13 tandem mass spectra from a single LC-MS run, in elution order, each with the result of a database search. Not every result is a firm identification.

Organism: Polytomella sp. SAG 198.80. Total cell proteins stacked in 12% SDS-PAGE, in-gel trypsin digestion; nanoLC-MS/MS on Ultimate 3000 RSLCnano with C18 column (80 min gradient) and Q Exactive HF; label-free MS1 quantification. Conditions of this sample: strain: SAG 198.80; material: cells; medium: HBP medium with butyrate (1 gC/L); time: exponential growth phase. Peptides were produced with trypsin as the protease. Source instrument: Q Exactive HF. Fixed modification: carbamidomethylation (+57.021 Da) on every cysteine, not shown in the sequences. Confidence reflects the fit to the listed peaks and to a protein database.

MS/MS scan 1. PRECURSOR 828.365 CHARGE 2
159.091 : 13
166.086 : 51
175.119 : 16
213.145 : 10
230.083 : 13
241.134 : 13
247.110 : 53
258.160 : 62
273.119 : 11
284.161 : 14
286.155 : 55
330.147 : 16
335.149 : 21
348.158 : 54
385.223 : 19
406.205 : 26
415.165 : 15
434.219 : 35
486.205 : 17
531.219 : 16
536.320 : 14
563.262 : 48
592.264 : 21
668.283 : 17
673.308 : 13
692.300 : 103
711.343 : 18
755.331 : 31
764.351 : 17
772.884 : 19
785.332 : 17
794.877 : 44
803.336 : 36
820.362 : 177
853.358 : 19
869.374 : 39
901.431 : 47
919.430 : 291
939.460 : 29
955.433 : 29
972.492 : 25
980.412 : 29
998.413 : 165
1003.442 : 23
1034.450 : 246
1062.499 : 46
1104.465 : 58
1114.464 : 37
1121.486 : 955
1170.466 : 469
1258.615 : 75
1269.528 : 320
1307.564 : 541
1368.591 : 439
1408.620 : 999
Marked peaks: {"y1": 175.119, "y2": 335.149, "y3": 434.219, "y4": 563.262, "y5": 692.300, "y6": 820.362, "y7": 919.430, "y8": 1034.450, "y9": 1121.486, "y10": 1307.564, "y11": 1408.620, "b2": 247.110, "b3": 348.158, "y6-NH3": 803.336, "y9-NH3": 1104.465, "b3-CH4SO": 284.161, "b3-H2O": 330.147, "Imm-W": 159.091}
Likeliest peptide: VM(+15.99)TWSDVQEEVCR isolated at M+1 (0.99)

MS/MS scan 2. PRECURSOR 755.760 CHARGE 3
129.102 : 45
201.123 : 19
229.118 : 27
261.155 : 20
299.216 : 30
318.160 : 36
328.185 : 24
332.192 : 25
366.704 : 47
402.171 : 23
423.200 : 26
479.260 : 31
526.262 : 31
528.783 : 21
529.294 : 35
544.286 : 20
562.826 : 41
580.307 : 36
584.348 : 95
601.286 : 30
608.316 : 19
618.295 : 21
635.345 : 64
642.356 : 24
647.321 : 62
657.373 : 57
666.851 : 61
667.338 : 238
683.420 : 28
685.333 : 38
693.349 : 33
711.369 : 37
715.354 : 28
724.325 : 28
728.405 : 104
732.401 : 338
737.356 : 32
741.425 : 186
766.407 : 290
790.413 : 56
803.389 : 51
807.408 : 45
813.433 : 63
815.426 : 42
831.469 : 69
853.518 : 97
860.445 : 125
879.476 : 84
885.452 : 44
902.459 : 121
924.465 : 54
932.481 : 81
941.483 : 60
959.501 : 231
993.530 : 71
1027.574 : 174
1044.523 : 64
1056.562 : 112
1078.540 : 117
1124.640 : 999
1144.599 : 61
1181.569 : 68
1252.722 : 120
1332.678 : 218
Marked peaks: {"y5": 635.345, "y6": 732.401, "y6²⁺": 366.704, "y7": 831.469, "y10": 1124.640, "y10²⁺": 562.826, "b2": 229.118, "b3": 328.185, "a2": 201.123}
Likeliest peptide: LDVAGGEELKKPPVVPPLYSR isolated at M+1 (0.90)

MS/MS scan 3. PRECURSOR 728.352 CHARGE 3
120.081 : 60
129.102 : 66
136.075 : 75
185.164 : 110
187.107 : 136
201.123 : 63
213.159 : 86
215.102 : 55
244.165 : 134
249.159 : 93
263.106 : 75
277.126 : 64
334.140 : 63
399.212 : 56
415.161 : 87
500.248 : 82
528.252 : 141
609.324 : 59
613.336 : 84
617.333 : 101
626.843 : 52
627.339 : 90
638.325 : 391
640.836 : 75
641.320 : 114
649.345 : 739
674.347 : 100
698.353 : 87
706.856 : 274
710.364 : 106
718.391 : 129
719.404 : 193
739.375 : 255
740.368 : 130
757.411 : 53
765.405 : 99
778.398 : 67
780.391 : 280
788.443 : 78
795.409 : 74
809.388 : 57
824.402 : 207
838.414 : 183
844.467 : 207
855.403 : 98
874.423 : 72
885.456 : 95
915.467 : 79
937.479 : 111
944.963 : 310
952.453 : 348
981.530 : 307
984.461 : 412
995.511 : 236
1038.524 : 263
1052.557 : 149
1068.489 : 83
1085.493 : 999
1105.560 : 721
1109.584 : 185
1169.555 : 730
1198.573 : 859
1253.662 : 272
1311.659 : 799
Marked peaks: {"y3": 399.212, "y6": 740.368, "y7": 855.403, "y9": 1085.493, "y10": 1198.573, "y11": 1311.659, "y13²⁺": 778.398, "b2": 215.102, "b9": 984.461, "a2": 187.107, "internal PGEM": 415.161}
Likeliest peptide: DVEPGEMIIITEDNQVHSR isolated at M+1 (0.90)

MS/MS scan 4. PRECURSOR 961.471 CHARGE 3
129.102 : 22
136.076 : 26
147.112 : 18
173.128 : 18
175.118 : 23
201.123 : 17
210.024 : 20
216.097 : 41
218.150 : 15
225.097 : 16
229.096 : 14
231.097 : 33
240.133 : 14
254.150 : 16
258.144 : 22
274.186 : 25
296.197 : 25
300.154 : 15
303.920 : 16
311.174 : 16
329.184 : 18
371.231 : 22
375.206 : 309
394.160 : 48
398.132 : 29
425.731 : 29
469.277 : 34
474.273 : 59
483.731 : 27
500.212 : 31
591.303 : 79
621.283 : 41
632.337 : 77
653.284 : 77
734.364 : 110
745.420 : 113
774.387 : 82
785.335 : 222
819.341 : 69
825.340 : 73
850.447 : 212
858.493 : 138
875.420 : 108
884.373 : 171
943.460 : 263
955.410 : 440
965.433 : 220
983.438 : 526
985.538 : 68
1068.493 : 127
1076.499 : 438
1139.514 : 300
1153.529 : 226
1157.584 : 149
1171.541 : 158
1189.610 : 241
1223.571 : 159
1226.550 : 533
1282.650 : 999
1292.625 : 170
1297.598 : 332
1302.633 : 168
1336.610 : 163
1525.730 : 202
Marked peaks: {"y1": 147.112, "y3": 375.206, "y4": 474.273, "y6": 632.337, "y7": 745.420, "b8": 785.335, "b10": 983.438, "b14": 1336.610, "y1-H2O": 129.102, "b7-H2O": 653.284, "b10-H2O": 965.433, "a3": 258.144, "internal PAA": 240.133}
Likeliest peptide: SPTPSSNNPTPAANNNEETVILSAVPMK isolated at M+2 (0.65) / SPTPSSNNPTPAANNN(+0.98)EETVILSAVPMK isolated at M+1 (0.10) / SPTPSSNNPTPAANN(+0.98)NEETVILSAVPMK isolated at M+1 (0.10) / something else (0.15)

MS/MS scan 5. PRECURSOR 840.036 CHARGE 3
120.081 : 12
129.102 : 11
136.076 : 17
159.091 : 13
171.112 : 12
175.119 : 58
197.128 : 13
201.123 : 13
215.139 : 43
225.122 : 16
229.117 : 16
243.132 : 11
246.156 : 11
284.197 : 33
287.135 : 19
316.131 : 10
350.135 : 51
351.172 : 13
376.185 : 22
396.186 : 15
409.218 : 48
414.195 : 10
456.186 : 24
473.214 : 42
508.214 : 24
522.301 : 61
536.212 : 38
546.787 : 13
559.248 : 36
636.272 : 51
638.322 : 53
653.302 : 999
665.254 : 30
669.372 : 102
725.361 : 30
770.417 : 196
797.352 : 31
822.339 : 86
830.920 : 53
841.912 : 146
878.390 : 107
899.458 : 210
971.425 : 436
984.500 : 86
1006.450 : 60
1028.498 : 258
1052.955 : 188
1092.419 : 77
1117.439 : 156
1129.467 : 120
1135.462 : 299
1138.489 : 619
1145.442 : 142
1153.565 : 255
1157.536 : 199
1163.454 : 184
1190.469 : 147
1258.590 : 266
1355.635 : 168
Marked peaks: {"y1": 175.119, "y2": 246.156, "y3": 409.218, "y4": 522.301, "y5": 669.372, "y6": 770.417, "y7": 899.458, "y8": 1028.498, "y9": 1157.536, "y10": 1258.590, "y11": 1355.635, "y17²⁺": 971.425, "y18²⁺": 1052.955, "y20²⁺": 1138.489, "b2": 243.132, "b4": 414.195, "b10": 1092.419, "b11": 1163.454, "y20-H2O²⁺": 1129.467, "b2-H2O": 225.122, "b4-H2O": 396.186, "b5-H2O": 559.248, "b11-H2O": 1145.442, "a2": 215.139, "a11": 1135.462, "internal LG": 171.112, "Imm-F": 120.081, "Imm-Y": 136.076}
Likeliest peptide: ELGNYGEYSGAPTEEETFLYAR and a sodium ion in place of a proton (+21.982 Da), position not fixed by the fragments (0.90)

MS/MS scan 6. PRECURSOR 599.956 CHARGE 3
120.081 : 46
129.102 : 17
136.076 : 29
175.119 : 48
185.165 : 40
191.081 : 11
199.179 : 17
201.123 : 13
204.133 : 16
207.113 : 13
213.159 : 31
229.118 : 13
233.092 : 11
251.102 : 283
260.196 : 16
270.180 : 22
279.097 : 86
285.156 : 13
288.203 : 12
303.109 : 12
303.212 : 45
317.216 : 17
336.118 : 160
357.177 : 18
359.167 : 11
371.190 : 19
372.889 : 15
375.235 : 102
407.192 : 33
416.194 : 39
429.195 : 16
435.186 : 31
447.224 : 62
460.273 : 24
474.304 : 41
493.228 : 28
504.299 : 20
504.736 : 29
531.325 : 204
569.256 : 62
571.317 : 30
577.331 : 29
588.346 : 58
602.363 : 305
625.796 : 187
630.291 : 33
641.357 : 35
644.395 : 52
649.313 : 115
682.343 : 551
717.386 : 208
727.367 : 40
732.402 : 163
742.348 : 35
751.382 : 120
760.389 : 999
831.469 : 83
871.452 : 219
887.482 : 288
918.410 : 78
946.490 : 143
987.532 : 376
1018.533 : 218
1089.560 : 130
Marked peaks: {"y1": 175.119, "y2": 288.203, "y3": 375.235, "y4": 474.304, "y5": 531.325, "y6": 602.363, "y7": 717.386, "y9": 871.452, "y10²⁺": 504.736, "y11²⁺": 569.256, "y12²⁺": 625.796, "y13²⁺": 682.343, "y15²⁺": 760.389, "b2": 279.097, "b3": 336.118, "b4": 435.186, "y15-H2O²⁺": 751.382, "a2": 251.102, "a4": 407.192, "internal VL-CO": 185.165, "internal SL": 201.123, "internal VL": 213.159, "internal GVL": 270.180, "internal LIED(+21.98)": 493.228, "Imm-Y": 136.076}
Likeliest peptide: DYGVLIEDGPDAGVSLR and a sodium ion in place of a proton (+21.982 Da), position not fixed by the fragments (0.90)

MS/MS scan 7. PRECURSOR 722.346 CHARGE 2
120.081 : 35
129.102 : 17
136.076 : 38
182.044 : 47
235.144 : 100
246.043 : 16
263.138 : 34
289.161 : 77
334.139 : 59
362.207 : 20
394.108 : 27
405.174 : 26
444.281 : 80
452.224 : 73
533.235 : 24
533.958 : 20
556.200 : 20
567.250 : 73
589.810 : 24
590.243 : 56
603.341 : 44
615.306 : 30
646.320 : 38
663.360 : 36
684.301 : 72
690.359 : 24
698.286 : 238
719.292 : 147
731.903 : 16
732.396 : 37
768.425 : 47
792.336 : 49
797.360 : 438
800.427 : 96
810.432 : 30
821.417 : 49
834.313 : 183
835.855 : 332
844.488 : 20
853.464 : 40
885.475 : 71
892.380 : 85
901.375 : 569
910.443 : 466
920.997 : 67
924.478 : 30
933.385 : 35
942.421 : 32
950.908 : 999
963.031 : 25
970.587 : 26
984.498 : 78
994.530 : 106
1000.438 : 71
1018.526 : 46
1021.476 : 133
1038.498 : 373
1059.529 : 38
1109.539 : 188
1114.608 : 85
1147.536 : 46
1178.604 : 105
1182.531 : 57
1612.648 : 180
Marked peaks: {"y2": 289.161, "y3": 452.224, "y4": 567.250, "y5": 698.286, "y6": 797.360, "y7": 910.443, "y8": 1038.498, "y9": 1109.539, "b3": 334.139, "b4": 405.174, "b5": 533.235, "b6": 646.320, "y8-NH3": 1021.476, "Imm-F": 120.081, "Imm-Y": 136.076}
Likeliest peptide: ADFAQLVMDYNR isolated at M+1 (0.99)

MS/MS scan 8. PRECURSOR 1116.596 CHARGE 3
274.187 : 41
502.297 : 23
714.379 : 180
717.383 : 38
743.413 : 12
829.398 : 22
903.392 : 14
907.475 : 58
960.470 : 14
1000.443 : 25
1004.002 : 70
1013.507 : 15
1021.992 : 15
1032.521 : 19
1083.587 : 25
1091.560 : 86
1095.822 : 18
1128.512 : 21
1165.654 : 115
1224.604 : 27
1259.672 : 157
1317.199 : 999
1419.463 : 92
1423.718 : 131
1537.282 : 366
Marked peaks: {"y2": 274.187, "y4": 502.297, "y6": 714.379, "y7": 829.398, "y19²⁺": 1091.560, "b11": 1165.654, "b24²⁺": 1317.199, "b28²⁺": 1537.282}
Likeliest peptide: VISLVDRPVADSVIRPCLVELADDPDIDVR isolated at M+1 (0.60) / something else (0.40)

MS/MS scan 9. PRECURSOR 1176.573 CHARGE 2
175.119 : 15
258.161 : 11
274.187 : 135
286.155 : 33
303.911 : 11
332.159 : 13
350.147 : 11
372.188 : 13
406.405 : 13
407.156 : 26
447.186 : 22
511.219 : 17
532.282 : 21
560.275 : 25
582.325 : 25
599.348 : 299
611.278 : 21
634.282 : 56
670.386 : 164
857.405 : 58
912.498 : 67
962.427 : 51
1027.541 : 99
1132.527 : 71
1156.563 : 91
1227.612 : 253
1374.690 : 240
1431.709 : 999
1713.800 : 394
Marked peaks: {"y1": 175.119, "y2": 274.187, "y5": 599.348, "y6": 670.386, "y9": 1027.541, "y11": 1227.612, "y12": 1374.690, "y13": 1431.709, "b2": 286.155, "y3-NH3": 372.188, "y5-NH3": 582.325, "a2": 258.161, "internal WY": 350.147, "internal YQD": 407.156}
Likeliest peptide: VWYQDNLGFAEDELAPIDVR isolated at M+2 (0.98)

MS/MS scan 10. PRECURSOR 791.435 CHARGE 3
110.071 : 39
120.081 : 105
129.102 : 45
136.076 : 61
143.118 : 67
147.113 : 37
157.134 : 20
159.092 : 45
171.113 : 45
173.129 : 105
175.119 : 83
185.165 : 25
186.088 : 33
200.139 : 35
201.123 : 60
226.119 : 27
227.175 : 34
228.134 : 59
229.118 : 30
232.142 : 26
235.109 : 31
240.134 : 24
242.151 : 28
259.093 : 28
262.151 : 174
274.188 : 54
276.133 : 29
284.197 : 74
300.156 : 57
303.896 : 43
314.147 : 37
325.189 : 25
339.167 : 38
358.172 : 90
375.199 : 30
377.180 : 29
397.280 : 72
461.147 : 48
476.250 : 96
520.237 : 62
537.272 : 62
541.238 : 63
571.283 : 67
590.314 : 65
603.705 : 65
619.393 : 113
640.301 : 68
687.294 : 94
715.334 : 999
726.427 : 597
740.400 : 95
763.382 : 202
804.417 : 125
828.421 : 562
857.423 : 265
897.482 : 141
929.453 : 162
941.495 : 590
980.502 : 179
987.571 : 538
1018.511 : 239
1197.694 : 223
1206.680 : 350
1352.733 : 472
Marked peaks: {"y1": 175.119, "y3": 375.199, "y6": 715.334, "y6²⁺": 358.172, "y7": 828.421, "y8": 941.495, "b2": 227.175, "b3": 284.197, "b4": 397.280, "Imm-Y": 136.076}
Likeliest peptide: ILGLIYSSEVGQGLILPENEAR isolated at M+1 (0.90)

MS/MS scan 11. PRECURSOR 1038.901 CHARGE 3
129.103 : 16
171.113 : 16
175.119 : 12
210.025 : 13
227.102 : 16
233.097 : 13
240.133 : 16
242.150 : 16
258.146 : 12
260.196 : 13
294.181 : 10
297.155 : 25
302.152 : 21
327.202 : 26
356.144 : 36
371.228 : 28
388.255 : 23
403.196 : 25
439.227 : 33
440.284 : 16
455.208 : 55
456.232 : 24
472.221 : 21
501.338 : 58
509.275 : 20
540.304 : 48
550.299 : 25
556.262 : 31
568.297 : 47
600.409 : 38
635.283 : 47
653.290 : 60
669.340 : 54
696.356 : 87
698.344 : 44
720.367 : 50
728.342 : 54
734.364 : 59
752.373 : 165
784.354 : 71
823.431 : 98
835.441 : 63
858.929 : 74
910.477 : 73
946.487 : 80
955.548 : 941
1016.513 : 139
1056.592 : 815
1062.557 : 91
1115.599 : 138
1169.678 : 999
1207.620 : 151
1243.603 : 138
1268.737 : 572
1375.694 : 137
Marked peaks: {"y2": 260.196, "y3": 388.255, "y4": 501.338, "y5": 600.409, "y8": 955.548, "y9": 1056.592, "y10": 1169.678, "y11": 1268.737, "b2": 171.113, "b3": 302.152, "b4": 403.196, "b6": 653.290, "b7": 752.373, "b11": 1207.620, "b13": 1375.694, "y1-H2O": 129.103, "y3-NH3": 371.228, "b5-H2O": 472.221, "b6-H2O": 635.283, "b7-H2O": 734.364, "internal PE": 227.102, "internal MT": 233.097, "internal EK-H2O": 240.133, "internal LQ": 242.150, "internal EK": 258.146, "internal PAQ": 297.155, "internal KPT": 327.202, "internal PEE": 356.144, "internal PAQAA": 439.227, "internal PEEVL": 568.297, "internal PEEVLQ": 696.356}
Likeliest peptide: GIMTSYVEKPTPAQAASLVLTPEEVLQLK isolated at M+1 (0.98)

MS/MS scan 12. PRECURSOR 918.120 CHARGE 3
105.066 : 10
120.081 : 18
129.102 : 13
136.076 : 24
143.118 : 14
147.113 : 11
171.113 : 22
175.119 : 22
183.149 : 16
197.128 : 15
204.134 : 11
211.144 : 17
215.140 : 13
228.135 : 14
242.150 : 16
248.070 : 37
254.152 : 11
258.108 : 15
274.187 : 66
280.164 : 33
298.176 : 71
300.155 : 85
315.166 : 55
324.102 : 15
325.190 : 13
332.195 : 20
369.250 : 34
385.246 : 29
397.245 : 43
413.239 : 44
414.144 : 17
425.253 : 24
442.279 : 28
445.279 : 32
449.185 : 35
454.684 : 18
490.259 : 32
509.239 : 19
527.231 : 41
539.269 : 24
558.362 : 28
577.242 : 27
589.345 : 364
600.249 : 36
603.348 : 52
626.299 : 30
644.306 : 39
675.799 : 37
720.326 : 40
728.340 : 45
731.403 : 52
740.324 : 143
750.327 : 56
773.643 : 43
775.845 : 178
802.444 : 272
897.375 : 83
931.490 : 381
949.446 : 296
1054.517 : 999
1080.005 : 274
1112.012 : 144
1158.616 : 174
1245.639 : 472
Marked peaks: {"y1": 147.113, "y2": 204.134, "y3": 332.195, "y4": 445.279, "y5": 558.362, "y16²⁺": 949.446, "y18²⁺": 1054.517, "b2": 248.070, "b6": 644.306, "y1-H2O": 129.102, "y3-NH3": 315.166, "b4-H2O": 414.144, "b5-H2O": 527.231, "b6-H2O": 626.299, "internal PSL-H2O": 280.164, "internal PSL": 298.176, "internal PSLV": 397.245, "Imm-F": 120.081}
Likeliest peptide: SCPSLVPLPCDRFEDAFMALIQGK isolated at M+1 (0.90)

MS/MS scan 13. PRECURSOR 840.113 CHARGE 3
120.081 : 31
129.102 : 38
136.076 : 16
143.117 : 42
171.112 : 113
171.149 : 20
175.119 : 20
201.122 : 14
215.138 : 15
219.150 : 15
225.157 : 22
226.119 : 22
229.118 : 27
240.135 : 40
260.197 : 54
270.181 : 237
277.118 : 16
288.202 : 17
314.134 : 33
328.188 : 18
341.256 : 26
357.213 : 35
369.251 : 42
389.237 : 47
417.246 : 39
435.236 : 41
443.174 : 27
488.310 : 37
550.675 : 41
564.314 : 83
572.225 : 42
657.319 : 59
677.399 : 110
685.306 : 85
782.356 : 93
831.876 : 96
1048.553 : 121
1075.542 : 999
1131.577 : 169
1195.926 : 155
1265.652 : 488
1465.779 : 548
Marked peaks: {"y2": 260.197, "y3": 389.237, "y4": 488.310, "y11": 1265.652, "y13": 1465.779, "y19²⁺": 1075.542, "b2": 171.112, "b3": 270.181, "b4": 369.251, "y9-H2O": 1048.553, "a2": 143.117, "a4": 341.256, "internal LS": 201.122, "internal VE": 229.118, "internal PTD": 314.134, "internal VVE": 328.188, "internal VEK": 357.213, "internal PTDE": 443.174, "internal PTDEEL": 685.306}
Likeliest peptide: AVVVPTDEELSIAQQTVEVVEKL with a sodium ion in place of a proton (+21.982 Da); the site is not settled (0.40) / something else (0.60)